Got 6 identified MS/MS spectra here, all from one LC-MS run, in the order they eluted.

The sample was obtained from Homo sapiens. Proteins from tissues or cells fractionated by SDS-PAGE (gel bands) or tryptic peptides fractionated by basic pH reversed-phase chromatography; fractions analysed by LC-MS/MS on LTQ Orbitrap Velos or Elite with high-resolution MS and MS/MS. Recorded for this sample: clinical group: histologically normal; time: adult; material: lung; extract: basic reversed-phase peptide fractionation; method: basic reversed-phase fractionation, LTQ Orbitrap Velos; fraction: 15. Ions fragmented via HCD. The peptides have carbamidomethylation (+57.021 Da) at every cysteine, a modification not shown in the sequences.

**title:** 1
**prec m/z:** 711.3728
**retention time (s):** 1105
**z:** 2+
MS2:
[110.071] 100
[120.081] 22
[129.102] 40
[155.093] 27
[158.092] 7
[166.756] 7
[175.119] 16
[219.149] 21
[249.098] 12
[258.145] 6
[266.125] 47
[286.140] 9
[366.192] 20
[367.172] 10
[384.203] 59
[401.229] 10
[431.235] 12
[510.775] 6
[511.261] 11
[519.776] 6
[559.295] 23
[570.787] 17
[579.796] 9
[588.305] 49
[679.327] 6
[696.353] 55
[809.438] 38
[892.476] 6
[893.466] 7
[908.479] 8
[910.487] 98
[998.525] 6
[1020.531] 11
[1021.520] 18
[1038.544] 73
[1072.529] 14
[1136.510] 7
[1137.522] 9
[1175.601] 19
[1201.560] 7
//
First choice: FVHQTLHQANAR, very likely
Identified fragments: 110.071 = immonium H, 910.487 = y8, 1038.544 = y9, 384.203 = b3, 696.353 = y6, 588.305 = y10^2, 266.125 = internal HQ, 809.438 = y7, 559.295 = y5, 120.081 = immonium F, 219.149 = a2, 366.192 = b3-H2O, 1175.601 = y10, 1021.520 = y9-NH3, 175.119 = y1, 431.235 = y4, 511.261 = y9-NH3^2, 1020.531 = y9-H2O, 367.172 = internal HQT, 579.796 = b10-H2O^2, 158.092 = y1-NH3, 893.466 = y8-NH3, 679.327 = y6-NH3, 892.476 = y8-H2O, 510.775 = y9-H2O^2, 519.776 = y9^2

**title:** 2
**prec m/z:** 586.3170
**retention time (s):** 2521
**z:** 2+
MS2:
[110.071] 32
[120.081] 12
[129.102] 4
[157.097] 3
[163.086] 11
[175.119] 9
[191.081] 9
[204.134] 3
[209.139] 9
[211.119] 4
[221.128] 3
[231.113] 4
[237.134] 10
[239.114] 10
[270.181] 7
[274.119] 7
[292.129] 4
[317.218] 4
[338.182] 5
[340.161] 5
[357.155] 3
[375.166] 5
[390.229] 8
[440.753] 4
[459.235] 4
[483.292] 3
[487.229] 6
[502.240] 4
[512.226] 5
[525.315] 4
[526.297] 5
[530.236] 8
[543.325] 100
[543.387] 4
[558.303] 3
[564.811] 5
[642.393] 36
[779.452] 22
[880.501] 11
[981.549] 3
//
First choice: (carb)-FTTHVPTLGR, near certain
Identified fragments: 543.325 = y5, 642.393 = y6, 110.071 = immonium H, 779.452 = y7, 120.081 = immonium F, 880.501 = y8, 163.086 = a1, 239.114 = internal TH, 237.134 = internal HV, 209.139 = internal HV-CO, 191.081 = b1, 175.119 = y1, 530.236 = b4, 390.229 = y7^2, 274.119 = b2-H2O, 338.182 = internal THV, 340.161 = internal TTH, 375.166 = b3-H2O, 526.297 = y5-NH3, 512.226 = b4-H2O, 502.240 = a4, 440.753 = y8^2, 211.119 = internal TH-CO, 292.129 = b2, 525.315 = y5-H2O, 981.549 = y9

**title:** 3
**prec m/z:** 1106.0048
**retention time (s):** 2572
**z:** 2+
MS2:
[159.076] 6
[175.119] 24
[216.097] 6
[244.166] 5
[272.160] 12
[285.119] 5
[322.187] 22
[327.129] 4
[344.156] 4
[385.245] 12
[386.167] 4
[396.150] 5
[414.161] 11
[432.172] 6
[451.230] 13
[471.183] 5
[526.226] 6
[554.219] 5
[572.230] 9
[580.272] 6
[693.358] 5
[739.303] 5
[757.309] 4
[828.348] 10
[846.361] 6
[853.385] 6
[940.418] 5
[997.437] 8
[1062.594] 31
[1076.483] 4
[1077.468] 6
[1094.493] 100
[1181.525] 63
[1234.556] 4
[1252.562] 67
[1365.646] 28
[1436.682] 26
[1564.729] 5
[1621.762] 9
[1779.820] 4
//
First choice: SAGSEGTGQALASPGSCLEEFR, near certain
Identified fragments: 1094.493 = y9, 1252.562 = y11, 1181.525 = y10, 1365.646 = y12, 1436.682 = y13, 175.119 = y1, 322.187 = y2, 451.230 = y3, 272.160 = internal LAS, 414.161 = b5-H2O, 828.348 = b10-H2O, 1621.762 = y15, 572.230 = b7-H2O, 997.437 = y8, 159.076 = b2, 846.361 = b10, 853.385 = y6, 580.272 = y4, 216.097 = b3, 432.172 = b5, 1077.468 = y9-NH3, 693.358 = y5, 471.183 = b6-H2O, 1564.729 = y14, 940.418 = y7, 285.119 = b4-H2O, 344.156 = internal GTGQ, 1779.820 = y17, 757.309 = b9-H2O, 1234.556 = y11-H2O, 1076.483 = y9-H2O

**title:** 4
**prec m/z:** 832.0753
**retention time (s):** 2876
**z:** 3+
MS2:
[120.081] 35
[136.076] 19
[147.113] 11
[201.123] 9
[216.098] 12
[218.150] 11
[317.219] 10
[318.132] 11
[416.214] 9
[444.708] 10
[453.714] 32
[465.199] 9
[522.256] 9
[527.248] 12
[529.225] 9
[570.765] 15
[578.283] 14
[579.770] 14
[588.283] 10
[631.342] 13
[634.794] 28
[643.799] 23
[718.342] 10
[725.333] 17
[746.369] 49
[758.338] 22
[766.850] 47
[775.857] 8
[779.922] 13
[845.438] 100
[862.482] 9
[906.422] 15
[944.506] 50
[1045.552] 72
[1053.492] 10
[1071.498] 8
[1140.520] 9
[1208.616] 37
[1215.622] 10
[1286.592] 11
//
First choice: (carb)-HHFLGTSTFSQYTVVDENAVAK, near certain
Identified fragments: 845.438 = y8, 1045.552 = y10, 944.506 = y9, 746.369 = y7, 766.850 = b13-H2O^2, 1208.616 = y11, 120.081 = immonium F, 453.714 = b8-H2O^2, 634.794 = b11-H2O^2, 643.799 = b11^2, 136.076 = immonium Y, 725.333 = b12^2, 906.422 = b8-H2O, 570.765 = b10-H2O^2, 578.283 = b4, 579.770 = b10^2, 631.342 = y6, 527.248 = b9-H2O^2, 216.098 = internal SQ, 218.150 = y2, 1286.592 = b11, 318.132 = b2, 147.113 = y1, 718.342 = b6-H2O, 1053.492 = b9-H2O, 317.219 = y3, 1140.520 = b10-H2O, 465.199 = b3, 201.123 = y2-NH3, 775.857 = b13^2, 1071.498 = b9

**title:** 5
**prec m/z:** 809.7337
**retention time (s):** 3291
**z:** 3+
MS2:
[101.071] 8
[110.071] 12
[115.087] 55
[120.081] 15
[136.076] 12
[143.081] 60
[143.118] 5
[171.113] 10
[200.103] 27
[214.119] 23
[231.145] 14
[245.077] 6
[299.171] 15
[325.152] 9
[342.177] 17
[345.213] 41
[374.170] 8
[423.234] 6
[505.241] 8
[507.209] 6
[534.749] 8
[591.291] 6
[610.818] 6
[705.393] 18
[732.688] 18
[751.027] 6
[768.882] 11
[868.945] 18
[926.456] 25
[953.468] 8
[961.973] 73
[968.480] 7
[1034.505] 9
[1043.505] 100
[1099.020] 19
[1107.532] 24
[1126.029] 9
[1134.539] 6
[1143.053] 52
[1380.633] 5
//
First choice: (carb)-VAQYADTVRPEFYFNTHPTK, very likely
Identified fragments: 1043.505 = y17^2, 961.973 = y16^2, 143.081 = b1, 115.087 = a1, 1143.053 = y19^2, 345.213 = y3, 200.103 = internal AQ, 926.456 = y15^2, 1107.532 = y18^2, 214.119 = b2, 1099.020 = y18-NH3^2, 868.945 = y14^2, 342.177 = b3, 120.081 = immonium F, 136.076 = immonium Y, 110.071 = immonium H, 768.882 = y12^2, 325.152 = b3-NH3, 1034.505 = y17-H2O^2, 101.071 = immonium Q, 505.241 = b4, 374.170 = internal PEF, 953.468 = y16-NH3^2, 1134.539 = y19-NH3^2

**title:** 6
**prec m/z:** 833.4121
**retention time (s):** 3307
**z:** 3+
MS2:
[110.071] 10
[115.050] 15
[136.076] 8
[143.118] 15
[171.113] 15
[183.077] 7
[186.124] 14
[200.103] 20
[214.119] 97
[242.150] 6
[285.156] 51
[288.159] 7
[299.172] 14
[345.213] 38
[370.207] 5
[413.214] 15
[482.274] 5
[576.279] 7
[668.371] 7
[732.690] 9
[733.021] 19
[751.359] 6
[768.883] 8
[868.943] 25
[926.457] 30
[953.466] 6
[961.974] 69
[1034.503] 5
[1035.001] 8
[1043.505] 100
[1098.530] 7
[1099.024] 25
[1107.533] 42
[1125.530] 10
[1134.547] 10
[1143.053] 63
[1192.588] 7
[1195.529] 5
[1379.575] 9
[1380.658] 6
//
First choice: (carb)-AVAQYADTVRPEFYFNTHPTK, near certain
Identified fragments: 1043.505 = y17^2, 214.119 = b2, 961.974 = y16^2, 1143.053 = y19^2, 285.156 = b3, 1107.533 = y18^2, 345.213 = y3, 926.457 = y15^2, 868.943 = y14^2, 1099.024 = y18-NH3^2, 200.103 = internal AQ, 413.214 = b4, 115.050 = b1, 143.118 = internal VA-CO, 171.113 = internal VA, 186.124 = a2, 299.172 = internal VAQ, 110.071 = immonium H, 1134.547 = y19-NH3^2, 768.883 = y12^2, 136.076 = immonium Y, 1035.001 = y17-NH3^2, 576.279 = b5, 1192.588 = y20^2, 1098.530 = y18-H2O^2, 953.466 = y16-NH3^2, 1380.658 = y11, 482.274 = y4, 1034.503 = y17-H2O^2